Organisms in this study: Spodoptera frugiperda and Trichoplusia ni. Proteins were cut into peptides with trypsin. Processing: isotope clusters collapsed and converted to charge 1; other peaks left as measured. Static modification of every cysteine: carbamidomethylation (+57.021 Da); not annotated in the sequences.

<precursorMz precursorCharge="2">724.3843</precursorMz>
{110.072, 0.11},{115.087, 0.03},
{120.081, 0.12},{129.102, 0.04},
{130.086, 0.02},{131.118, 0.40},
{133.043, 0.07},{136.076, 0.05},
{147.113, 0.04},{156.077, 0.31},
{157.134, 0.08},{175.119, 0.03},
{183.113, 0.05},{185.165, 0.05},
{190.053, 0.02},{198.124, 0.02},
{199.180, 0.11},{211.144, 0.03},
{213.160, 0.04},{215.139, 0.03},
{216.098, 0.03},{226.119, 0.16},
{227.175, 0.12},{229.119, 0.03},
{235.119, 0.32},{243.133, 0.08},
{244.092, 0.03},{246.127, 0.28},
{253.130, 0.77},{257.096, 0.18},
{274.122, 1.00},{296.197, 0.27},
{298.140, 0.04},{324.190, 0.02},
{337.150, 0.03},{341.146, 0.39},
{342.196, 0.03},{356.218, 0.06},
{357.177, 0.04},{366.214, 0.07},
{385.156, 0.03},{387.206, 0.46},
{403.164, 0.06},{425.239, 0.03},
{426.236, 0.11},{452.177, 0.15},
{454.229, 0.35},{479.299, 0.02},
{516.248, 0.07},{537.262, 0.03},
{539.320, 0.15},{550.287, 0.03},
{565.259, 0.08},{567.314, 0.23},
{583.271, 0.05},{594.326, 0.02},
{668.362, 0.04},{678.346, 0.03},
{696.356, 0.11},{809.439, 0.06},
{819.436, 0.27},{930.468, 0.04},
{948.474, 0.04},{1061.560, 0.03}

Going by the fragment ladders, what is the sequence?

The neutral mass calculated from the precursor m/z 724.3843 and charge 2+ is 1446.754 Da.

Reading from the C-terminal end, the y series starts at water plus a proton (19.018):
y1 156.077: +137.059 = H
y2 253.130: +97.053 = P
y3 366.214: +113.084 = L/I
y4 479.299: +113.085 = L/I
y5 594.326: +115.027 = D
y7 819.436: +225.110 = maybe P + Q; order not shown
y8 948.474: +129.038 = E
y9 1061.560: +113.086 = L/I
Last y -> MH+ (whole peptide): 386.20 = a gap of unknown composition

In the b series, reading runs from the N-terminus and begins at a proton (1.007):
b2 274.122: +273.115 = maybe C(+57.02) + L/I, or S + W; order not shown
b3 387.206: +113.084 = L/I

Putting the steps together: [gap 273.115]LLE[gap 225.110]DLLPH. This is not a full sequence. Each L may be isoleucine.

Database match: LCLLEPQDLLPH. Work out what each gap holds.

273.115 = LC[+57.0215] (calculated 273.115)
225.110 = PQ (calculated 225.111)
Total: 1446.754 Da calculated, 1446.754 Da from the precursor.

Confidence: 99%
Matched peaks: 110.072: H immonium, 133.043: C(cam) immonium, 156.077: y1, 198.124: int(PQ-CO), 199.180: int(LL-CO), 211.144: int(LP), 215.139: int(LE-CO), 216.098: int(QD-CO), 226.119: int(PQ), 227.175: int(LL), 229.119: int(DL), 235.119: y2-H2O, 243.133: int(LE), 244.092: int(QD), 246.127: a2, 253.130: y2, 274.122: b2, 341.146: int(PQD), 356.218: int(LLE), 357.177: int(QDL), 366.214: y3, 387.206: b3, 454.229: int(PQDL), 479.299: y4, 516.248: int(CLLE), 567.314: int(PQDLL), 594.326: y5, 819.436: y7, 930.468: y8-H2O, 948.474: y8, 1061.560: y9